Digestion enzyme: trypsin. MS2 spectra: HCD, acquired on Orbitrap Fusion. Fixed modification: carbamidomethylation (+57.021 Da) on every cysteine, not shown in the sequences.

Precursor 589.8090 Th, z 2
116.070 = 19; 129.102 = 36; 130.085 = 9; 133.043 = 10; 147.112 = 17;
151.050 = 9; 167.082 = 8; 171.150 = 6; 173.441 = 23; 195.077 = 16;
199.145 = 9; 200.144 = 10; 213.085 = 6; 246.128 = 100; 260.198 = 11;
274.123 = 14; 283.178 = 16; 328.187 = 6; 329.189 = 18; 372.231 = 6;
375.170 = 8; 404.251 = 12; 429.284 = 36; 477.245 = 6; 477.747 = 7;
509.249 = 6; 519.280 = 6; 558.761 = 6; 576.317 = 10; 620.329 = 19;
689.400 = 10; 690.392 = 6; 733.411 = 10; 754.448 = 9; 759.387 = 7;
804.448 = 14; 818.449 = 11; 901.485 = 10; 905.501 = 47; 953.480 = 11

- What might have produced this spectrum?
  CITAITDKEK (99%)

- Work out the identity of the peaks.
  y1-H2O (129.102), y1-NH3 (130.085), a1 (133.043), y1 (147.112), a2 (246.128), b2 (274.123), b3 (375.170), y3 (404.251), y4 (519.280), y5 (620.329), y6 (733.411), y7 (804.448), y8 (905.501)

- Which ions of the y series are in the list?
  y1, y3, y4, y5, y6, y7 and y8.

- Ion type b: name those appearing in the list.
  b2 and b3.

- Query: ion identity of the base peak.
  Identity of m/z 246.128: a2 - the first 2 residues (CI), charge 1+, minus CO.